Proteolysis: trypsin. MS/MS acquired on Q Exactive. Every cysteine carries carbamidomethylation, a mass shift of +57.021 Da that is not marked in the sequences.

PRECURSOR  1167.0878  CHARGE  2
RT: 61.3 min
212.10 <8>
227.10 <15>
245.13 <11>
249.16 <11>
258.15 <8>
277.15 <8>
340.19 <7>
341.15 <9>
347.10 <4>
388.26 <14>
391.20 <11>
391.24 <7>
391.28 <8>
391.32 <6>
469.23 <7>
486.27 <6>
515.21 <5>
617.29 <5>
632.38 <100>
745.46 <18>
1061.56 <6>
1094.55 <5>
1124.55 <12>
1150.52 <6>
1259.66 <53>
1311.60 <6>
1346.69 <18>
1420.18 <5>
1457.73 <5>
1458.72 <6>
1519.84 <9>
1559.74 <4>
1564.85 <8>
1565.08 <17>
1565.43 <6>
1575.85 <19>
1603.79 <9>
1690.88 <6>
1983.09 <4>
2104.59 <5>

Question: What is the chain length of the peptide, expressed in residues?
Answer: 20 residues in total.

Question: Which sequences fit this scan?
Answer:
#1 YLNPEIEQSPTSNDIPFIQK	0.99

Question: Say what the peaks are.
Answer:
- 212.10: internal NP
- 227.10: internal PE
- 245.13: internal PF
- 249.16: a2
- 258.15: y2-NH3
- 277.15: b2
- 340.19: internal PEI
- 341.15: internal NPE
- 388.26: y3
- 391.20: b3
- 469.23: internal PEIE
- 486.27: internal PFIQ
- 515.21: internal PTSND
- 617.29: b5
- 632.38: y5
- 745.46: y6
- 1061.56: y9
- 1259.66: y11
- 1346.69: y12
- 1457.73: y13-NH3
- 1603.79: y14